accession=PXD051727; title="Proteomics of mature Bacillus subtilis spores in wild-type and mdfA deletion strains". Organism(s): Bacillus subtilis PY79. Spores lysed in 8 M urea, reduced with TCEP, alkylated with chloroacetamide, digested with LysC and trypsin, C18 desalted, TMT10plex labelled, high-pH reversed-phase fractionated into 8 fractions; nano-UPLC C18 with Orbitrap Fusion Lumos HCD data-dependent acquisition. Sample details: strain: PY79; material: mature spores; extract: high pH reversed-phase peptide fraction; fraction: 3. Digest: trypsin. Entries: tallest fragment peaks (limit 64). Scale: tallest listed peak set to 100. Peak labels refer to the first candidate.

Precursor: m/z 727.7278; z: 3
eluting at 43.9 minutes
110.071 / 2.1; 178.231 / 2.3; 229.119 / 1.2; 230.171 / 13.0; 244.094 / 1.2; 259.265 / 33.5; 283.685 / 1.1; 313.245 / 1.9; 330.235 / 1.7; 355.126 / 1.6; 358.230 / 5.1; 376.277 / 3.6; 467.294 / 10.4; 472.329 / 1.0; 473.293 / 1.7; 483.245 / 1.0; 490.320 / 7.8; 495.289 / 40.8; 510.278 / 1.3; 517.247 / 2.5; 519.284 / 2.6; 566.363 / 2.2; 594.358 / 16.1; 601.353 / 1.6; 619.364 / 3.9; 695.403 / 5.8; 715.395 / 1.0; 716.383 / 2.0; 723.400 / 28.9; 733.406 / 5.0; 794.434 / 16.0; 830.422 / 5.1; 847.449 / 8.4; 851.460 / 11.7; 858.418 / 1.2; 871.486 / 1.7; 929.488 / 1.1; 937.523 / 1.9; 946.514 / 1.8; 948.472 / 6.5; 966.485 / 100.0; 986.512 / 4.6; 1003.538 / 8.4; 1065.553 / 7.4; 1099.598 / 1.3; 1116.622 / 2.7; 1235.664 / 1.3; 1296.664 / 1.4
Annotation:
b_8	966.485
b_3	495.289
b_5	723.400
b_4	594.358
b_6	794.434
intact tag	230.171
b_7	851.460
a_3	467.294
y_7	1003.538
y_5	847.449
y_2	490.320
b_9	1065.553
b_8-H2O	948.472
a_5	695.403
b_2	358.230
y_5-NH3	830.422
y_4	733.406
y_7-NH3	986.512
y_3	619.364
y_8	1116.622
a_4	566.363
Imm-H	110.071
y_4-NH3	716.383
y_6	946.514
a_2	330.235
y_2-NH3	473.293
y_3-H2O	601.353
y_8-NH3	1099.598
b_11	1235.664
int. VE	229.119
int. NE	244.094
y_6-NH3	929.488
y_4-H2O	715.395
Likeliest peptide: [TMT6plex]-GAHVEAGDVLGVNNEK[TMT6plex]N
ID confidence: very strong
Theoretical neutral mass: 2180.1591 Da; Mass error: +1.1 ppm; Protein's organism: Bacillus subtilis; Residues the ladder does not order: G1-A2, K16-N17